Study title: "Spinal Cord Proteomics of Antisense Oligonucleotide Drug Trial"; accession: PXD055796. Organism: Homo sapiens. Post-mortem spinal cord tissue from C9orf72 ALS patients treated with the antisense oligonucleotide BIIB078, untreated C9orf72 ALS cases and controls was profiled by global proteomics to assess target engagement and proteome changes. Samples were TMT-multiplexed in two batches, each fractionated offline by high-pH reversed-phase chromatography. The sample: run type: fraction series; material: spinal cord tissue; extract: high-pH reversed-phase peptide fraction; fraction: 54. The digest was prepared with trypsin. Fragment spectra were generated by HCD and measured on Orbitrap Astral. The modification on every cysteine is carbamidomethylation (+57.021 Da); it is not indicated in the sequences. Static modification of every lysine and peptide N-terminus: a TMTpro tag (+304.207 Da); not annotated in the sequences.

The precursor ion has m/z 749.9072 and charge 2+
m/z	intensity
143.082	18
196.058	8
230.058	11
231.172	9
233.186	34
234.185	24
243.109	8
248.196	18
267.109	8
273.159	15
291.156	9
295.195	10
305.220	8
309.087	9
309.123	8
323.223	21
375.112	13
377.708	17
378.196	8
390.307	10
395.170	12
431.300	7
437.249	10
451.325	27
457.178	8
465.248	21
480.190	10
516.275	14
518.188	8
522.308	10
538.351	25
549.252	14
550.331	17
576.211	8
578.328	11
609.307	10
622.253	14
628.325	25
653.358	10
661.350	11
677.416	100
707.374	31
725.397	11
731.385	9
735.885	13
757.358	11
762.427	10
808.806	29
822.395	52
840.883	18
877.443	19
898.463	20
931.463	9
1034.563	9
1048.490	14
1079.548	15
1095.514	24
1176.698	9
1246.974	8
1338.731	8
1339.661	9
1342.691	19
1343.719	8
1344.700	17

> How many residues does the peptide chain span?
Number of residues: 7.

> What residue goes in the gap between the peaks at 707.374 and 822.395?
The residue mass of aspartate (D) is 115.027, which matches the gap of 115.021.

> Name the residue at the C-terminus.
Lysine, written K.

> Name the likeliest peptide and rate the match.
CLEDPEK
Probability correct: 0.90
Other candidates: none

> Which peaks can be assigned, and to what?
{"y1": 451.325, "y3": 677.416, "y6": 1034.563, "b1": 465.248, "b2": 578.328, "b3": 707.374, "b4": 822.395, "b6": 1048.490, "a1": 437.249, "a2": 550.331}

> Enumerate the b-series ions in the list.
b1, b2, b3, b4 and b6.

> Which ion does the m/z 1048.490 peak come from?
The annotation at m/z 1048.490 is b6, which stands for the first 6 residues (CLEDPE), charge 1+.